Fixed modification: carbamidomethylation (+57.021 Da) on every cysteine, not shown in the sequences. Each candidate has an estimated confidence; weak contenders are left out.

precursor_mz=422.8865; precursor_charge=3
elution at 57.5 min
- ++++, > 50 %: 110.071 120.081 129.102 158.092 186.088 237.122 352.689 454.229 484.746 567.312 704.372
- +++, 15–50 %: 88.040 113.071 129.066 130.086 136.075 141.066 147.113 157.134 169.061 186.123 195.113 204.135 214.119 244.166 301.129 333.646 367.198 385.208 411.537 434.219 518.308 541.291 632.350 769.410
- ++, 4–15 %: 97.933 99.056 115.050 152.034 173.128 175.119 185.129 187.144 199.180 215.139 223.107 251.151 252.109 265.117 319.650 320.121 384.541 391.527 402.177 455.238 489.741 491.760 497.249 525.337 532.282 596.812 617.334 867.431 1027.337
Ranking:
#1 NALTYHLSYGK | confident
Mods: none | Formula: C58H87N15O17 | Calculated monoisotopic mass: 1265.6404 Da | Explained intensity: 67% | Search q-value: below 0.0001 | Residues the ladder does not order: N1-A2
Peak assignments:
| m/z | ion |
|---|---|
| 147.113 | y1 |
| 204.135 | y2 |
| 367.198 | y3 |
| 454.229 | y4 |
| 567.312 | y5 |
| 704.372 | y6 |
| 352.689 | y6++ |
| 867.431 | y7 |
| 434.219 | y7++ |
| 484.746 | y8++ |
| 541.291 | y9++ |
| 186.088 | b2 |
| 129.102 | y1-H2O |
| 130.086 | y1-NH3 |
| 186.123 | y2-H2O |
| 532.282 | y9-H2O++ |
| 169.061 | b2-NH3 |
| 158.092 | a2 |
| 157.134 | internal-AL-CO |
| 185.129 | internal-AL |
| 187.144 | internal-LT-CO |
| 215.139 | internal-LT |
| 237.122 | internal-TY-CO |
| 251.151 | internal-HL |
| 265.117 | internal-TY |
| 301.129 | internal-YH |
| 402.177 | internal-TYH |
| 110.071 | imm(H) |
| 136.075 | imm(Y) |

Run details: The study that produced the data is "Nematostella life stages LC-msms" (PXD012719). Species sampled: Nematostella vectensis. The protease here was trypsin. Instrument and fragmentation method: Q Exactive, HCD.